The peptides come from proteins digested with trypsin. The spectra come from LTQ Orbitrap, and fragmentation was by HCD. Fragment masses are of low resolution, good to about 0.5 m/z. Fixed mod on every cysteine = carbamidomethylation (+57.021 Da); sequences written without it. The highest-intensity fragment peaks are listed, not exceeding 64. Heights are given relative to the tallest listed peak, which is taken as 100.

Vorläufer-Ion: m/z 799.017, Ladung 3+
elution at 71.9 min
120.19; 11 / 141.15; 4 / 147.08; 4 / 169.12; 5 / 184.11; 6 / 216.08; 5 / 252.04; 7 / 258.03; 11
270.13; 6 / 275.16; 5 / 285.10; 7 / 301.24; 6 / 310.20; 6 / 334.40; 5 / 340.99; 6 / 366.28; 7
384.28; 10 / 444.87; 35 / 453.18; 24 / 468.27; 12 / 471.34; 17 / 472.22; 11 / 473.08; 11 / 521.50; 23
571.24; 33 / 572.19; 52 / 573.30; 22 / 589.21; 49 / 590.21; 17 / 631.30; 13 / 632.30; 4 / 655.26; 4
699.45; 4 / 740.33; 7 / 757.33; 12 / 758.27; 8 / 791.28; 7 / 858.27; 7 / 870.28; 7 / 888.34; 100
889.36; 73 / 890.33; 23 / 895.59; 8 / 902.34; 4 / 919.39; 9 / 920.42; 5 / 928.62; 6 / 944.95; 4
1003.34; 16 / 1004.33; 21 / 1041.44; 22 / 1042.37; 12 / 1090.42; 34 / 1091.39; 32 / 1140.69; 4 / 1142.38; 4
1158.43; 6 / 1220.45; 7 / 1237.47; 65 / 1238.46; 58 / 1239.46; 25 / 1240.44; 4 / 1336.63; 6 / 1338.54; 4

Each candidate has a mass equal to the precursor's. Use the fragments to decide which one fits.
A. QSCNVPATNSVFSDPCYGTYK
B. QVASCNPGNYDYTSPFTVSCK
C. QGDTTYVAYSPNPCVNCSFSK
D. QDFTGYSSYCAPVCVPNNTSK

Option A. The number of matched b and y ions is 16 for A, 5 for B, 4 for C and 3 for D.

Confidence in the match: 99%
Ions assigned: 120.19 (immonium F), 147.08 (y1), 216.08 (b2), 310.20 (y2), 444.87 (y7++), 468.27 (y4), 473.08 (b4-NH3), 571.24 (b5-H2O or b11-H2O++), 572.19 (b5-NH3), 573.30 (b5-NH3 iso1), 589.21 (b5), 590.21 (b5 iso1), 631.30 (y5), 632.30 (y5 iso1), 740.33 (b7-NH3), 757.33 (b7), 791.28 (y6), 858.27 (b8), 870.28 (y7-H2O), 888.34 (y7), 889.36 (y7 iso1), 1003.34 (y8), 1041.44 (b10-H2O), 1042.37 (b10-H2O iso1), 1090.42 (y9), 1158.43 (b11), 1220.45 (y10-NH3), 1237.47 (y10), 1238.46 (y10 iso1), 1336.63 (y11)